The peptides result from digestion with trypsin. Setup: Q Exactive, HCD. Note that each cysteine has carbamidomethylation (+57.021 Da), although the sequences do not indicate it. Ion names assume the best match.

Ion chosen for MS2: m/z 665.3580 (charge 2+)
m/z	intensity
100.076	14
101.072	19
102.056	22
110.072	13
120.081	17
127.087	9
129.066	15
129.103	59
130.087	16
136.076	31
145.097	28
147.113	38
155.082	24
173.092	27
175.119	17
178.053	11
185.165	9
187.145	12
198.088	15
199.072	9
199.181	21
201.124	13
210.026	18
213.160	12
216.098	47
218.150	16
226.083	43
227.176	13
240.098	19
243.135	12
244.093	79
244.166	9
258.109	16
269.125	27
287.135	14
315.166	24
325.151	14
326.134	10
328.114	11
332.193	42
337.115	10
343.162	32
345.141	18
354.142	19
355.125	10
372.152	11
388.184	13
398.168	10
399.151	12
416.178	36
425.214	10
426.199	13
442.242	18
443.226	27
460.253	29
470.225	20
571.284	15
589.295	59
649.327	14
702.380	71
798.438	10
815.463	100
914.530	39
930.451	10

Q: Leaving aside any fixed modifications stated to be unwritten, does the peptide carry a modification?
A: No reportable modification.

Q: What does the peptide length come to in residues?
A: 12 residues long.

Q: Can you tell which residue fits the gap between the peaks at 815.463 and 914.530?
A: Delta = 99.067; match: valine (V) (residue mass 99.068).

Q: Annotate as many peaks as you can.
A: 101.072 is imm Q, 102.056 is imm E, 129.103 is y1-H2O, 130.087 is y1-NH3, 145.097 is a2, 147.113 is y1, 155.082 is b2-H2O, 173.092 is b2, 185.165 is internal-VL-CO, 198.088 is internal-TN-H2O, 199.181 is internal-LL-CO, 201.124 is y2-NH3, 213.160 is internal-VL, 216.098 is internal-TN, 218.150 is y2, 226.083 is internal-NE-H2O, 227.176 is internal-LL, 240.098 is internal-EQ-H2O, 243.135 is internal-LE, 244.093 is internal-NE, 258.109 is internal-EQ, 269.125 is b3-H2O, 287.135 is b3, 315.166 is y3-NH3, 325.151 is internal-NEV-H2O, 332.193 is y3, 343.162 is internal-NEV, 345.141 is internal-TNE, 354.142 is internal-EQN-H2O, 372.152 is internal-EQN, 388.184 is a4, 398.168 is b4-H2O, 399.151 is b4-NH3, 416.178 is b4, 442.242 is y4-H2O, 443.226 is y4-NH3, 460.253 is y4, 571.284 is y5-H2O, 589.295 is y5, 702.380 is y6, 798.438 is y7-NH3, 815.463 is y7, 914.530 is y8

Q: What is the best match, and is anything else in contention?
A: ATNEVLLEQNAK
How sure: very high

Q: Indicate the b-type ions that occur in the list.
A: b2, b3 and b4.

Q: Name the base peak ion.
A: The peak at m/z 815.463 comes from y7, that is, the last 7 residues (LLEQNAK), charge 1+.

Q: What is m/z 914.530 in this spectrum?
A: The peak at m/z 914.530 is the ion y8, which here means the last 8 residues (VLLEQNAK), charge 1+.